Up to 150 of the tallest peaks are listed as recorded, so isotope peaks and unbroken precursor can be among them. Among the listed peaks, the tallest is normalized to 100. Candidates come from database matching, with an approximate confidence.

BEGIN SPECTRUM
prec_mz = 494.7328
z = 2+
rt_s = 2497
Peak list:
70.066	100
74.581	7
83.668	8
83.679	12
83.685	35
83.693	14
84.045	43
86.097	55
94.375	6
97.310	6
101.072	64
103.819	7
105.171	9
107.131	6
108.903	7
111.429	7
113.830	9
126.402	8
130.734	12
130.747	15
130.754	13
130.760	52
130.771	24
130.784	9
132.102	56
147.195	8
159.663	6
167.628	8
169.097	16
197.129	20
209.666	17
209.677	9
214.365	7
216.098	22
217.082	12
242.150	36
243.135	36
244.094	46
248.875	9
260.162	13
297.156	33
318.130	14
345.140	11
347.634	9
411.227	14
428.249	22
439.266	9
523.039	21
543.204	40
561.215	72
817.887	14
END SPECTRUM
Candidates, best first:
- NETDTPAQL (0.99)
Modifications: none
Intensity explained: 64%
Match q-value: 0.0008
Order not shown by the fragments: N1-E2, D4-T5, P6-A7
Fragment annotation:
  70.07 imm. P
  84.05 imm. E-H2O
  86.10 imm. L/I
  101.07 imm. Q
  132.10 y1
  169.10 int PA
  216.10 a2
  217.08 int TD
  242.15 y2-H2O
  243.14 y2-NH3
  244.09 b2
  260.16 y2
  297.16 int PAQ
  318.13 int TDT
  345.14 b3
  411.23 y4-NH3
  428.25 y4
  543.20 b5-H2O
  561.22 b5

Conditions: The sample material stems from Homo sapiens. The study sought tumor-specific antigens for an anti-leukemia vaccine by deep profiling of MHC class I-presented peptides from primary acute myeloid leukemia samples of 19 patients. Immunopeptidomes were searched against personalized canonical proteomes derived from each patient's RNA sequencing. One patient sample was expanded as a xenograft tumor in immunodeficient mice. Protease treatment was omitted before the peptides were measured. Run on Q Exactive HF.